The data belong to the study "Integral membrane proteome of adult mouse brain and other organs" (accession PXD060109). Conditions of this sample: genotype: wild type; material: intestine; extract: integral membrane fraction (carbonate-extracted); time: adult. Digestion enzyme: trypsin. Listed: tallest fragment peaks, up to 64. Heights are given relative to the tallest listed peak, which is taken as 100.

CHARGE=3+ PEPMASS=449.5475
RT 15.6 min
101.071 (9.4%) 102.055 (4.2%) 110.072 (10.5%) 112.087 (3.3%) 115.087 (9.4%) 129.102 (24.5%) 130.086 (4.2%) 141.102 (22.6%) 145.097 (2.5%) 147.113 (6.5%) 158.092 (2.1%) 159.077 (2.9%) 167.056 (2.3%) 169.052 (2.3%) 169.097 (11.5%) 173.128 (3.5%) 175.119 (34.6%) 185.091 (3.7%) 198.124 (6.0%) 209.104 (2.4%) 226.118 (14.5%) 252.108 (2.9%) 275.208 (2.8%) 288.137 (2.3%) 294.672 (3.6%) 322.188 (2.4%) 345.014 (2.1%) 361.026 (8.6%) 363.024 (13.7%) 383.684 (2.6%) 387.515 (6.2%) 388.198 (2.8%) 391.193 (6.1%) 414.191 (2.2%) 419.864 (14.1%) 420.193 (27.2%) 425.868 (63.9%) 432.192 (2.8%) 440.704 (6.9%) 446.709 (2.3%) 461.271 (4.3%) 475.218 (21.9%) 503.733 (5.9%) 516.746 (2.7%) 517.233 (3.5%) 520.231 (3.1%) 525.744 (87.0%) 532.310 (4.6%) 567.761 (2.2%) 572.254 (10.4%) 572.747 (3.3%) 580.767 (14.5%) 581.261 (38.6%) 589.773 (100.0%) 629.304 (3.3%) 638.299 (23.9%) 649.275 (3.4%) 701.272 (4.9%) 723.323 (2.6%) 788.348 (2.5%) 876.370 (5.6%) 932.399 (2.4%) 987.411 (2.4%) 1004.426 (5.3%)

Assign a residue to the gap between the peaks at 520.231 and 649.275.
A difference of 129.044 is observed; it matches glutamate (E), residue mass 129.043.

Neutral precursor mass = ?
First m/z − 1.00728, then × 3: 1345.621 Da.

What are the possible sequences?
APQTGSREETDR
ID confidence: 0.99

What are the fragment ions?
| m/z | ion |
|---|---|
| 101.071 | imm. Q |
| 102.055 | imm. E |
| 112.087 | imm. R-NH3 |
| 141.102 | a2 |
| 158.092 | y1-NH3 |
| 159.077 | internal TG |
| 169.097 | b2 |
| 175.119 | y1 |
| 198.124 | internal PQ-CO |
| 226.118 | internal PQ |
| 252.108 | y4-NH3(2+) |
| 391.193 | y3 |
| 425.868 | y11(3+) |
| 446.709 | y7(2+) |
| 475.218 | y8(2+) |
| 517.233 | y9-NH3(2+) |
| 520.231 | y4 |
| 525.744 | y9(2+) |
| 580.767 | y10-H2O(2+) |
| 581.261 | y10-NH3(2+) |
| 589.773 | y10(2+) |
| 638.299 | y11(2+) |
| 649.275 | y5 |
| 788.348 | y6-NH3 |
| 932.399 | y8-NH3 |